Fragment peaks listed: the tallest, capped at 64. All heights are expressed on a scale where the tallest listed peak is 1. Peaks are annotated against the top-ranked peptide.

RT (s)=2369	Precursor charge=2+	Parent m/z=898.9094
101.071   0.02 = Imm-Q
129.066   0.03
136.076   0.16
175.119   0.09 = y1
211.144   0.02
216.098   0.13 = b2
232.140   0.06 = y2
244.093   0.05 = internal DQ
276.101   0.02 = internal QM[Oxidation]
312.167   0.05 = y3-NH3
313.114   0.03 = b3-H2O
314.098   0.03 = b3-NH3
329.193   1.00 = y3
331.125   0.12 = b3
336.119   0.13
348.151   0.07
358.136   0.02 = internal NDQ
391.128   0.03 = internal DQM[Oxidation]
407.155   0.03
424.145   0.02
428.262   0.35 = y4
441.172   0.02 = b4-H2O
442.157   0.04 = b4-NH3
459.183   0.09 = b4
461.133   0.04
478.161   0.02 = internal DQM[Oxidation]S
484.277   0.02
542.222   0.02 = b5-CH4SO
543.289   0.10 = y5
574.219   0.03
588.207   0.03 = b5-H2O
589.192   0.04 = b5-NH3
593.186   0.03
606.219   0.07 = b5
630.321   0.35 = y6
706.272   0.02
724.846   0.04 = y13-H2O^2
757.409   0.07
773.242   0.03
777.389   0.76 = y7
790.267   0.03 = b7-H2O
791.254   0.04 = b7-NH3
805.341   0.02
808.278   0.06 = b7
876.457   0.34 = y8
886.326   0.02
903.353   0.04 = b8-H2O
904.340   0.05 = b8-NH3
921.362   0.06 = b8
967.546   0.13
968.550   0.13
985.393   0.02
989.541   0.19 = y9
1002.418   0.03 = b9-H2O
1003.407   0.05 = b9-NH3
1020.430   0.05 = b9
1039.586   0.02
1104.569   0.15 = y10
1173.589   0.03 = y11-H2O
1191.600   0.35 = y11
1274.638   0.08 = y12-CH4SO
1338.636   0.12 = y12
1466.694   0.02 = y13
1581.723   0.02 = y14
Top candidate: TNDQM[Oxidation]SDLVFSDVPGR
Confidence: near certain, 99%
Modified residues: oxidation on M5; Precursor mass error: -0.2 ppm; Matched intensity: 83%; Backbone bonds with an ion: 14 of 15; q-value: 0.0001; Protein's organism: Streptomyces albidoflavus; Observed mass: 1795.804 Da

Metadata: Enzyme: trypsin. The instrument in this experiment was Orbitrap Exploris 480; ions were fragmented by HCD.